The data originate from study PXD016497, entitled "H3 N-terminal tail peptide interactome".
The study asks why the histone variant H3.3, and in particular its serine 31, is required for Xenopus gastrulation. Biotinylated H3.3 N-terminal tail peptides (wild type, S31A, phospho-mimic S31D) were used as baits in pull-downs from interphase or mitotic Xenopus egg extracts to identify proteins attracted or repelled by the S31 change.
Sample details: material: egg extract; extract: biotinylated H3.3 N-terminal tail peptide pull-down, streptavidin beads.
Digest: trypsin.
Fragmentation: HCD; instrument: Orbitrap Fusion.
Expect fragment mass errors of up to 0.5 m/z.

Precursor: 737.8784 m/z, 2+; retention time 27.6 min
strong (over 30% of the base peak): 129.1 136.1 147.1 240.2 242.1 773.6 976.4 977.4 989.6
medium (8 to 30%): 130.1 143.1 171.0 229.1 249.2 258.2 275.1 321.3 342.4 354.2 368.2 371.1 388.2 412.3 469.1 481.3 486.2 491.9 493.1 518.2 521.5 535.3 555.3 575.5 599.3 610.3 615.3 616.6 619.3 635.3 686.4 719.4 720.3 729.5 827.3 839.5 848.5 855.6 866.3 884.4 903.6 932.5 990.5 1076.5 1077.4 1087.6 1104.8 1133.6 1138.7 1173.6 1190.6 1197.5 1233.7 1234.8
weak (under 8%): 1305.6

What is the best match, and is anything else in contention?
GLNNSSESANLLQK
Chance of being right: 0.99

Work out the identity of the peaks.
129.1: y1-H2O
989.6: y9
773.6: y7
147.1: y1
143.1: a2
388.2: y3
258.2: y2-NH3
371.1: a4 or y3-NH3
171.0: b2
275.1: y2
1076.5: y10
686.4: y6
990.5: y9 isotope
615.3: y5
884.4: y8-H2O
555.3: b6-H2O
1190.6: y11
469.1: b5-NH3
1087.6: b11
486.2: b5
1173.6: y11-NH3
1077.4: y10 isotope

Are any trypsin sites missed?
Zero missed sites.

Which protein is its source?
CAP-Gly domain-containing linker protein 1 isoform X1 (clip1.L, A0A8J1L1X9), residues 856 to 869; number of other genes with the same peptide: 4.